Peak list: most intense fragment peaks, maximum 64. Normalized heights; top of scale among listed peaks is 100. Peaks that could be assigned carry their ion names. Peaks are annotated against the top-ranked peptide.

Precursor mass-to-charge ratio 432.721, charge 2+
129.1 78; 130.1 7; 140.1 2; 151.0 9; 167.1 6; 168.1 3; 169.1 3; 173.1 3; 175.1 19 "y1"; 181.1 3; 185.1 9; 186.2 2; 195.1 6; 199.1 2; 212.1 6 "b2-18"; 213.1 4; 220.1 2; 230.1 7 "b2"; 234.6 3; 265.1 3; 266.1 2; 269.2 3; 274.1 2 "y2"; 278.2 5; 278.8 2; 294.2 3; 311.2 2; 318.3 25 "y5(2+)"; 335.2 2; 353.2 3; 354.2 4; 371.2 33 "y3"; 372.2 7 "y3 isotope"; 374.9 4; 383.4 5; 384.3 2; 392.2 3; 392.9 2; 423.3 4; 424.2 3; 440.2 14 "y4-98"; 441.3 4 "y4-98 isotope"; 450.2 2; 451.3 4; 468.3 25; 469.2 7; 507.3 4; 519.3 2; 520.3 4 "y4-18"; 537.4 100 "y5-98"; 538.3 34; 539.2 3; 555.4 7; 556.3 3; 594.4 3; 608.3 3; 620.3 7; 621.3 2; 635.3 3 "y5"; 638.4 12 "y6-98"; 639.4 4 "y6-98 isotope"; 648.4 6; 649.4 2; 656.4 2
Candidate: KTPS[Phospho]PVR, probability 99%
Calculated mass: 863.4266 Da
From protein: Kinesin-like protein KIF1A (Kif1a, P33173)
Position in protein: 1550-1556

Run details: The biological material was derived from Mus musculus. The mass spectrometer used for acquisition was Orbitrap Fusion Lumos. Fragment tolerance: 0.5 m/z.